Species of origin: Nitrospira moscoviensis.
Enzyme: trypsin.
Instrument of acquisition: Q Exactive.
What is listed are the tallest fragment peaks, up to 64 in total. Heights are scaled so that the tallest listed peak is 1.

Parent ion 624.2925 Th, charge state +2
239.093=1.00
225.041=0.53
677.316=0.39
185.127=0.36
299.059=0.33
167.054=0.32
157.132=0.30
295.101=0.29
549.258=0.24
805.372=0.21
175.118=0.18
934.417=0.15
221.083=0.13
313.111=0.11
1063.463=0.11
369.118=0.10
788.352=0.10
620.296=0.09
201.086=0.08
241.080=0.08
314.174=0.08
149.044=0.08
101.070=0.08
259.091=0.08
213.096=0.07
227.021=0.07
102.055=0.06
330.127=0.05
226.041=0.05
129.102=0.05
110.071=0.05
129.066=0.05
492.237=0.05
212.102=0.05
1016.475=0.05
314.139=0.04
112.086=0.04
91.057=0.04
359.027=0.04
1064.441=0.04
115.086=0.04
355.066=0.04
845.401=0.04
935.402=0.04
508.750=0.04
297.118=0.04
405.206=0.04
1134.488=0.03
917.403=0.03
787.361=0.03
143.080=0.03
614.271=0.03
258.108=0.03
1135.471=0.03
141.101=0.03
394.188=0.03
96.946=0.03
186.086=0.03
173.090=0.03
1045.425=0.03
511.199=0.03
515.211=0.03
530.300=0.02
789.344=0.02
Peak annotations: {"y1+": 175.118, "y3+": 405.206, "y4+": 492.237, "y5+": 549.258, "y6+": 620.296, "y7+": 677.316, "y8+": 805.372, "y9+": 934.417, "y10+": 1063.463, "y11+": 1134.488, "b2+": 185.127, "y8-H2O+": 787.361, "y8-NH3+": 788.352, "y8-H2O++": 394.188, "a2+": 157.132, "int(GAG)": 186.086, "int(AEE)": 330.127, "imm. Q": 101.070, "imm. E": 102.055, "imm. R-NH3": 112.086}
Interpretation: LAEEQGAGSTER
Match probability: 99%
Mods: none
Elemental formula: C49H82N16O22
Calculated monoisotopic mass: 1246.5790 Da
Precursor error: -6.8 ppm
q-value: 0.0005
From protein: Probable DNA ligase (lig, A0A0K2GHU0)
Location: 87-98
Taxon: Nitrospira moscoviensis
Precursor neutral mass: 1246.570 Da